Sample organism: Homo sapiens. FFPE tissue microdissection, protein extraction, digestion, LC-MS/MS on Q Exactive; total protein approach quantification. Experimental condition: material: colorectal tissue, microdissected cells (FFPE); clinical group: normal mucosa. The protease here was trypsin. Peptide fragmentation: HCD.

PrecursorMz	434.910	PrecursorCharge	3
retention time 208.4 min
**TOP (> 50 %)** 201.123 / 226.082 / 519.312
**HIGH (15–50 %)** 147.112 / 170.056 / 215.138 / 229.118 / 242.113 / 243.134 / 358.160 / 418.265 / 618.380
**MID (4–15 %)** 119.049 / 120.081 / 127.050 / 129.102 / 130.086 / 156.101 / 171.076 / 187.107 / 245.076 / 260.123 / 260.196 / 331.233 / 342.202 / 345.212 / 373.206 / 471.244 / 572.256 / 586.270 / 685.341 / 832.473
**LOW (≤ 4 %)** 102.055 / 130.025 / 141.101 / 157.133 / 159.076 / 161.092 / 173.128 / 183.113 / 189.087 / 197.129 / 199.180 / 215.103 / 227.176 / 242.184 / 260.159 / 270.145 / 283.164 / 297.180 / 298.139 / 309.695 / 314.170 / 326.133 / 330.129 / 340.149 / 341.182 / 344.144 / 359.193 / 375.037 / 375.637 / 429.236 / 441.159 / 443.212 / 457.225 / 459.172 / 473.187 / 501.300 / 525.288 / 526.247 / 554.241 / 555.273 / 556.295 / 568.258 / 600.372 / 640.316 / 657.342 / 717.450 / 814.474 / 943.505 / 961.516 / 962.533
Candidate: DILEDVVTSAIK, confident, 99%
Modified residues: none
Chemical formula: C57H99N13O21
Explained intensity: 70%
Bonds covered: 10 of 11
Taxon: Homo sapiens
Measured neutral mass: 1301.708 Da
What each peak is: 147.11: y1 +K, 260.20: y2 +I, 331.23: y3 +A, 418.27: y4 +S, 519.31: y5 +T, 260.16: y5^2, 618.38: y6 +V, 309.70: y6^2, 717.45: y7 +V, 832.47: y8 +D, 961.52: y9 +E, 229.12: b2 +DI, 342.20: b3 +L, 471.24: b4 +E, 586.27: b5 +D, 685.34: b6 +V, 129.10: y1-18, 130.09: y1-17, 242.18: y2-18, 501.30: y5-18, 600.37: y6-18, 943.51: y9-18, 568.26: b5-18, 201.12: a2, 657.34: a6, 429.24: parent-17^3, 159.08: SA internal, 161.09: TS-28 internal, 171.08: TS-18 internal, 187.11: DV-28 internal, 189.09: TS internal, 199.18: IL-28 internal, 215.10: DV internal, 215.14: LE-28 internal, 227.18: IL internal, 242.11: TSA-18 internal, 243.13: LE internal, 245.08: ED internal, 260.12: TSA internal, 314.17: DVV internal, 326.13: EDV-18 internal, 340.15: LED-18 internal, 344.14: EDV internal, 358.16: LED internal, 359.19: VTSA internal, 373.21: TSAI internal, 443.21: EDVV internal, 457.23: LEDV internal, 102.06: imm(E)